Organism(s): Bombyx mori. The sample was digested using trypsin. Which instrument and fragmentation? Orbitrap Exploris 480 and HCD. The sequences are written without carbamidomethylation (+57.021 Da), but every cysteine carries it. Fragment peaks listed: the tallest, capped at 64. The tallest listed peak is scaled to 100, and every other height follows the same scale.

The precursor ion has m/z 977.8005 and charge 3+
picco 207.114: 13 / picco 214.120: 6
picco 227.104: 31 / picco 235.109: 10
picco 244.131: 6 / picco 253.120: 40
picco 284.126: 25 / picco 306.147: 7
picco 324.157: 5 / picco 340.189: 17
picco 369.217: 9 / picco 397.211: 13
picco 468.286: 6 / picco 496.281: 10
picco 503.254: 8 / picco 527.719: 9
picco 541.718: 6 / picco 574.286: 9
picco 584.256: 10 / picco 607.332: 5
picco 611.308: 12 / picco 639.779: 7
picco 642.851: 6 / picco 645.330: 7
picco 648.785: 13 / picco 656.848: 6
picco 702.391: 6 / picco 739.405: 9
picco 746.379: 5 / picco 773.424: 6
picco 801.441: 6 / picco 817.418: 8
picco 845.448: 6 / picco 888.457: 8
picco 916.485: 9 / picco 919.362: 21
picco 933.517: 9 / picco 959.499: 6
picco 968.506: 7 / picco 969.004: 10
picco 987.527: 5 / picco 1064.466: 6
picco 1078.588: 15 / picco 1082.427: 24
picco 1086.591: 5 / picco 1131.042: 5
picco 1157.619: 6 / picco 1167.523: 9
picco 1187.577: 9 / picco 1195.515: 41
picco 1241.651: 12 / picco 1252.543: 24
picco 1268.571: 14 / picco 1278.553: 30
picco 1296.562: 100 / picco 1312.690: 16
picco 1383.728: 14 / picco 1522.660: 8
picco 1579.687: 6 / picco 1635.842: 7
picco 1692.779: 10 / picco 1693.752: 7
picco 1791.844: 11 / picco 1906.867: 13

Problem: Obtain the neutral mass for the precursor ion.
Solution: Result 2930.380 Da; calc: (m/z − 1.00728) × 3.

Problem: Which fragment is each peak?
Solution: 253.120: y(2) +AY, 324.157: y(3) +A, 1635.842: y(15), 919.362: b(8), 1082.427: b(9) +Y, 541.718: b(9)++, 1195.515: b(10) +L, 1296.562: b(11) +T, 648.785: b(11)++, 1522.660: b(13) +PE, 1579.687: b(14) +G, 1692.779: b(15) +L, 1791.844: b(16) +V, 1906.867: b(17) +D, 1131.042: b(20)++ +KPE, 1187.577: b(21)++ +L, 235.109: y(2)-H2O, 306.147: y(3)-H2O, 916.485: y(17)-H2O++, 1278.553: b(11)-H2O, 639.779: b(11)-H2O++, 1167.523: a(10), 1268.571: a(11), 214.120: internal AAA, 227.104: internal PE, 244.131: internal DK, 284.126: internal PEG, 340.189: internal PEL, 397.211: internal PEGL, 468.286: internal KPEL, 496.281: internal PEGLV, 503.254: internal PELY, 611.308: internal PEGLVD, 645.330: internal PELYAA

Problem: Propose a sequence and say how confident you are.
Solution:
* MSGEQRDDYLTPEGLVDKPELYAAAY (0.99)

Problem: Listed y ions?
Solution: y2, y3 and y15.